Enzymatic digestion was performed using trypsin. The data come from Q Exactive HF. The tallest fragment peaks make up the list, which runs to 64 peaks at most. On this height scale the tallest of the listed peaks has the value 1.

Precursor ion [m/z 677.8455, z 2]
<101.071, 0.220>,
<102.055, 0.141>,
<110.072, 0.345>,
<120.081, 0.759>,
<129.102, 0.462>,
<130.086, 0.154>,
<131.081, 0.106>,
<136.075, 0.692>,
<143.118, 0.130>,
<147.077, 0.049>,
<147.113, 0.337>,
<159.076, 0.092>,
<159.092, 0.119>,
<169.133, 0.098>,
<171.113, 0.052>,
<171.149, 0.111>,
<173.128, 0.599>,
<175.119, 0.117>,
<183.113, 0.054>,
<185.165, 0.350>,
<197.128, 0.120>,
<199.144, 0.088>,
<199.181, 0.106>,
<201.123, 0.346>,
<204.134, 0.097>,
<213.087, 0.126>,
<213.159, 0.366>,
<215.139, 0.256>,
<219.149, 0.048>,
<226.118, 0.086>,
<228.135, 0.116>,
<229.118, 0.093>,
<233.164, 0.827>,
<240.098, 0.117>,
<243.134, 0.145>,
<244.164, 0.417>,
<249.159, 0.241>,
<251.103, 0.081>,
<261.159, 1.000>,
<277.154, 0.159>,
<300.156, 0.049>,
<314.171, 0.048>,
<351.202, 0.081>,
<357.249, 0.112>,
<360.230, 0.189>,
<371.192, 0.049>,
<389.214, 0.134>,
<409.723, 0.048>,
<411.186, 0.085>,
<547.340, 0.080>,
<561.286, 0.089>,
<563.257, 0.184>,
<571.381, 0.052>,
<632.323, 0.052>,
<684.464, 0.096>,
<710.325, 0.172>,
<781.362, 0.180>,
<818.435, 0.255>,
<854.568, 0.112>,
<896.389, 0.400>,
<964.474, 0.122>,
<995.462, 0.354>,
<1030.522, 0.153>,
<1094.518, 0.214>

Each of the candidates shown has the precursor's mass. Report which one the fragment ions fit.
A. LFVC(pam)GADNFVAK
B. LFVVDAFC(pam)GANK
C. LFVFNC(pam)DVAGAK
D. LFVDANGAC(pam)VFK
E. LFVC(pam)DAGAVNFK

The peptide is LFVVDAFC(pam)GANK (B). Matching the b and y ions to the spectrum gives 5 for A, 10 for B, 5 for C, 5 for D and 5 for E.

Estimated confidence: 85%
Identified fragments: 120.08 = Imm-F, 129.10 = y1-H2O, 130.09 = y1-NH3, 147.11 = y1, 233.16 = a2, 261.16 = b2, 314.17 = VVD internal, 360.23 = b3, 389.21 = y4, 563.26 = y5, 710.33 = y6, 781.36 = y7, 896.39 = y8, 995.46 = y9, 1094.52 = b10